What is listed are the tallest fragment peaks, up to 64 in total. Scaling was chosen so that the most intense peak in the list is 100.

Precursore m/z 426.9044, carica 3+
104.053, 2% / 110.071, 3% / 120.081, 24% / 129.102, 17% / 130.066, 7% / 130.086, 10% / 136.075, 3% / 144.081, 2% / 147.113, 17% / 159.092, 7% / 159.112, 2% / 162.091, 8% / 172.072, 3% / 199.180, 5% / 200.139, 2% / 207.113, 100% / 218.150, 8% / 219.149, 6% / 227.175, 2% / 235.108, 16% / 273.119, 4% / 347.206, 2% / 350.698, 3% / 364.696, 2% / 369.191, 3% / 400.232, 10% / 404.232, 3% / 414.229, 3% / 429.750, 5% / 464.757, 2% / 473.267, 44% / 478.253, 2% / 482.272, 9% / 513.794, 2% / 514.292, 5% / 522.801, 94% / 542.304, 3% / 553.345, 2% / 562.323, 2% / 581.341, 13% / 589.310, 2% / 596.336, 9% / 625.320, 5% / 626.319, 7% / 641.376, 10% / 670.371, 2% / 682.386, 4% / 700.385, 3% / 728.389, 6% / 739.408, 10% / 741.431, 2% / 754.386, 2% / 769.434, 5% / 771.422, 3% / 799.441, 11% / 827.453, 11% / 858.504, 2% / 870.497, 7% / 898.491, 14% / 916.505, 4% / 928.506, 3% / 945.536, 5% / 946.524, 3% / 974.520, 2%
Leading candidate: SFVSLRGQWAK
Probability: 99%
Competing matches: none
Molecular formula: C59H91N17O15 | Monoisotopic mass: 1277.6881 Da | Explained intensity: 65% | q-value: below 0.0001 | Species: Akkermansia muciniphila | Order not shown by the fragments: L5-R6, G7-Q8
Marked peaks:
104.053, 2% [?] / 110.071, 3% [?] / 120.081, 24% [immonium F] / 129.102, 17% [y1-H2O] / 130.066, 7% [?] / 130.086, 10% [y1-NH3] / 136.075, 3% [?] / 144.081, 2% [?] / 147.113, 17% [y1] / 159.092, 7% [immonium W] / 159.112, 2% [?] / 162.091, 8% [?] / 172.072, 3% [?] / 199.180, 5% [?] / 200.139, 2% [y2-H2O] / 207.113, 100% [a2] / 218.150, 8% [y2] / 219.149, 6% [?] / 227.175, 2% [?] / 235.108, 16% [b2] / 273.119, 4% [?] / 347.206, 2% [?] / 350.698, 3% [?] / 364.696, 2% [y6-NH3(2+)] / 369.191, 3% [?] / 400.232, 10% [?] / 404.232, 3% [y3] / 414.229, 3% [?] / 429.750, 5% [y7(2+)] / 464.757, 2% [y8-NH3(2+)] / 473.267, 44% [y8(2+)] / 478.253, 2% [?] / 482.272, 9% [?] / 513.794, 2% [y9-H2O(2+)] / 514.292, 5% [y9-NH3(2+)] / 522.801, 94% [y9(2+)] / 542.304, 3% [?] / 553.345, 2% [?] / 562.323, 2% [?] / 581.341, 13% [?] / 589.310, 2% [y5] / 596.336, 9% [y10(2+)] / 625.320, 5% [?] / 626.319, 7% [?] / 641.376, 10% [?] / 670.371, 2% [?] / 682.386, 4% [?] / 700.385, 3% [?] / 728.389, 6% [y6-NH3] / 739.408, 10% [?] / 741.431, 2% [?] / 754.386, 2% [?] / 769.434, 5% [?] / 771.422, 3% [?] / 799.441, 11% [?] / 827.453, 11% [?] / 858.504, 2% [?] / 870.497, 7% [?] / 898.491, 14% [?] / 916.505, 4% [?] / 928.506, 3% [y8-NH3] / 945.536, 5% [y8] / 946.524, 3% [?] / 974.520, 2% [?]

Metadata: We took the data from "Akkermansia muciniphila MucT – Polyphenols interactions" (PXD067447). The sample comes from Akkermansia muciniphila ATCC BAA-835. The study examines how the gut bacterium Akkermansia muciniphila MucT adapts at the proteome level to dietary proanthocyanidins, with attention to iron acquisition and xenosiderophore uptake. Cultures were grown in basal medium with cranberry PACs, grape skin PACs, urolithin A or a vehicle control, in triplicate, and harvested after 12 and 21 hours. Sample conditions: strain: MucT (ATCC BAA-835); material: cells; medium: basal medium; treatment: vehicle control; time: 12 h. Digestion was done with trypsin. Recorded with HCD fragmentation (instrument: Orbitrap Exploris 480).